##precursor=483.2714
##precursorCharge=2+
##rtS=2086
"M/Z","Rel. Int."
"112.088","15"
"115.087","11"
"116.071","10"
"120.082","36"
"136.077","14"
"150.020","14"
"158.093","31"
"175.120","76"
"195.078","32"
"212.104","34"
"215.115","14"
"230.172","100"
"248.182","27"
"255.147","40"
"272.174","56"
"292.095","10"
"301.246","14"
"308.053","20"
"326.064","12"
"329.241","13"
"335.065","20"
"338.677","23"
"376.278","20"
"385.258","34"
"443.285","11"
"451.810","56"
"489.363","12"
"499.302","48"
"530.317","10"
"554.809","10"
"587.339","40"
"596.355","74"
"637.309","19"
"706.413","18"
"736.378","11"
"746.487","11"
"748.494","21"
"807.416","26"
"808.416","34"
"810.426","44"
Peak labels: y1 +R (175.120) | y6 (637.309) | b1 +[TMT6plex]-V (329.241) | b2 +N (443.285) | b3 +S (530.317) | b4 +G (587.339) | y1-NH3 (158.093) | y2-NH3 (215.115) | a1 (301.246) | R-NH3 immonium (112.088) | F immonium (120.082) | tag ion (230.172)
Likeliest peptide: [TMT6plex]-VNSGFGR
Confidence in the match: 99%
Chemical formula: C39[13C]4H69N12[15N]O12
Calculated monoisotopic mass: 964.5293 Da
Bonds covered: 5 of 6
Taxon: Homo sapiens

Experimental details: Species listed for the study: Homo sapiens and Rattus norvegicus. Digestion: trypsin. Instrument: Orbitrap Fusion Lumos; fragmentation: HCD.